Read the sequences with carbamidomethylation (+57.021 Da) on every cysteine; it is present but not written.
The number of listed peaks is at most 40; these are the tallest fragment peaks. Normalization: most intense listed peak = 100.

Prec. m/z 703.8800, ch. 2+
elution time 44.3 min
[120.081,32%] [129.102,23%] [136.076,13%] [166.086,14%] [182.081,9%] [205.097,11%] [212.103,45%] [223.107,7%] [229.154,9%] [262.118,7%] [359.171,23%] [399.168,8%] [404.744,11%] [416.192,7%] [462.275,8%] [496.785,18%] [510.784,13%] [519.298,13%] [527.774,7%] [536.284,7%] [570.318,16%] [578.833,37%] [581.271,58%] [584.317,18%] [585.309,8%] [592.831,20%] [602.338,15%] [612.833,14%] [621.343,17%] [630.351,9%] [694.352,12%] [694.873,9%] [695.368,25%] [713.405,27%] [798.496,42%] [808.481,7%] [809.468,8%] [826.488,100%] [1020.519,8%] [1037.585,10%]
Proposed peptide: RINSGGKLPNFGF
Confidence: near certain
Not ruled out: none in contention
Molecular formula: C64H99N19O17
Calculated monoisotopic mass: 1405.7466 Da
Mass error: -0.8 ppm
Explained intensity: 76%
Cleavages seen: 7 of 12
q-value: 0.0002
Protein match: Ras GTPase-activating protein-binding protein 1 (G3BP1, Q13283)
Protein's organism: Homo sapiens
Precursor neutral mass: 1405.745 Da
Order not shown by the fragments: R1-G6
Marked peaks: 166.086 y(1); 223.107 y(2); 581.271 y(5); 694.352 y(6); 585.309 b(6); 713.405 b(7); 826.488 b(8); 462.275 b(9) 2+; 1037.585 b(10); 519.298 b(10) 2+; 592.831 b(11) 2+; 621.343 b(12) 2+; 205.097 y(2)-H2O; 808.481 b(8)-H2O; 809.468 b(8)-NH3; 404.744 b(8)-H2O 2+; 510.784 b(10)-NH3 2+; 584.317 b(11)-NH3 2+; 612.833 b(12)-NH3 2+; 798.496 a(8); 694.873 p-H2O 2+; 695.368 p-NH3 2+; 212.103 int(PN); 262.118 int(NF); 359.171 int(PNF); 416.192 int(PNFG); 120.081 F immonium

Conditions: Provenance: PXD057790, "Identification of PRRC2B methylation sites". Taxon: Homo sapiens. Conditions of this sample: strain: HEK 293T; extract: chymotrypsin digest. The proteins had been digested by chymotrypsin. Data were collected with HCD fragmentation on Q Exactive.